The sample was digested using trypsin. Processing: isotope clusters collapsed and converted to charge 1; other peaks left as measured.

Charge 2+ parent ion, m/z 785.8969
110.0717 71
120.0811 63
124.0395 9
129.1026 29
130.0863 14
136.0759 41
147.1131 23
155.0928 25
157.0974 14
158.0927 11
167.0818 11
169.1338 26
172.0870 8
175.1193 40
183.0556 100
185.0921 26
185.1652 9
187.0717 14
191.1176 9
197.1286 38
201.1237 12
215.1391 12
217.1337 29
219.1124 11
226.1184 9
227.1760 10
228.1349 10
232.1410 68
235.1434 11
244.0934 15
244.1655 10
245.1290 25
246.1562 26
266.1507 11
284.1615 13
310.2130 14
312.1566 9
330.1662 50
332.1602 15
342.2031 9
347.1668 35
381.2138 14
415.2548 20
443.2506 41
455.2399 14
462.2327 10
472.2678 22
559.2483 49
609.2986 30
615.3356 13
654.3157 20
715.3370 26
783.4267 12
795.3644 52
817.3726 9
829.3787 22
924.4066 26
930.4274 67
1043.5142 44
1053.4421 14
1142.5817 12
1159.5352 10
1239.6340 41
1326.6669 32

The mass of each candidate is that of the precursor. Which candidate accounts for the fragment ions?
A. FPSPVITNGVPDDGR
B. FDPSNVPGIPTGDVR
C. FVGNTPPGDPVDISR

The peptide is FPSPVITNGVPDDGR (A). b and y ions with a match: 13 for A, 1 for B and 1 for C.

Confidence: 0.99
Ions assigned: 120.0811 imm. F, 158.0927 y1-NH3, 175.1193 y1, 217.1337 a2, 232.1410 y2, 245.1290 b2, 266.1507 int(SPV-H2O), 284.1615 int(SPV), 310.2130 int(PVI), 312.1566 int(VPD), 332.1602 b3, 347.1668 y3, 381.2138 int(PSPV), 559.2483 y5, 715.3370 y7, 829.3787 y8, 930.4274 y9, 1043.5142 y10, 1142.5817 y11, 1239.6340 y12, 1326.6669 y13